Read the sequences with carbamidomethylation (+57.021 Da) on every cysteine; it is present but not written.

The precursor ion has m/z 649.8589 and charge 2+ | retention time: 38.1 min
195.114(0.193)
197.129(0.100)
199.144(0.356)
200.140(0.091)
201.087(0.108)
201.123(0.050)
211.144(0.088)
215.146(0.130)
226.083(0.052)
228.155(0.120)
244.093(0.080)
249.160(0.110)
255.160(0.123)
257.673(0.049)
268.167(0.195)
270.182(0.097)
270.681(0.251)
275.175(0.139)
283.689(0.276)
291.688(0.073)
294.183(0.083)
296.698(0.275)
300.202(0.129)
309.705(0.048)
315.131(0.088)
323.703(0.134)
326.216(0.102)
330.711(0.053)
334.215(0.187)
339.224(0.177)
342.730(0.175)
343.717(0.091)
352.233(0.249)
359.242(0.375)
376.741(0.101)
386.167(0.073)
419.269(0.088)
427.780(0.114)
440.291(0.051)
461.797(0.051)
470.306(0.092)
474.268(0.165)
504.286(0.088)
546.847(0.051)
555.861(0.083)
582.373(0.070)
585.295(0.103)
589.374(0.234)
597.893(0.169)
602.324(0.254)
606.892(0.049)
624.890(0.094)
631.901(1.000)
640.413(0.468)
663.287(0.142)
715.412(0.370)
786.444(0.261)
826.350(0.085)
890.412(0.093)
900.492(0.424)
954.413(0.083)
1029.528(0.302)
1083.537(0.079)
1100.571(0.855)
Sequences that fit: {"VVAENALQDALR": 0.99}
Calculated mass: 1297.6990 Da
Backbone bonds with an ion: 8 of 11
Order taken from the database: A10-R12
Identified fragments: 359.24 = y3, 474.27 = y4, 602.32 = y5, 715.41 = y6, 786.44 = y7, 900.49 = y8, 1029.53 = y9, 1100.57 = y10, 199.14 = b2, 270.18 = b3, 585.30 = y5-NH3, 1083.54 = y10-NH3, 315.13 = int(AEN), 386.17 = int(AENA)

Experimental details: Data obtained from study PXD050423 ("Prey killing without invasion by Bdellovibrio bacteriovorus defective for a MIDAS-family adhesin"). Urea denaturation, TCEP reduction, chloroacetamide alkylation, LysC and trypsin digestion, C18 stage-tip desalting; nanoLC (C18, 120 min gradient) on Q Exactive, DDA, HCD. The sample: organism: Escherichia coli prey with Bdellovibrio bacteriovorus predator; strain: B. bacteriovorus HD100 Δbd0875 on E. coli S17-1; material: empty bdelloplasts enriched by Percoll gradient; genotype: predator deletion of bd0875 (MIDAS adhesin). The proteins were cleaved with trypsin. Instrument: Q Exactive, HCD.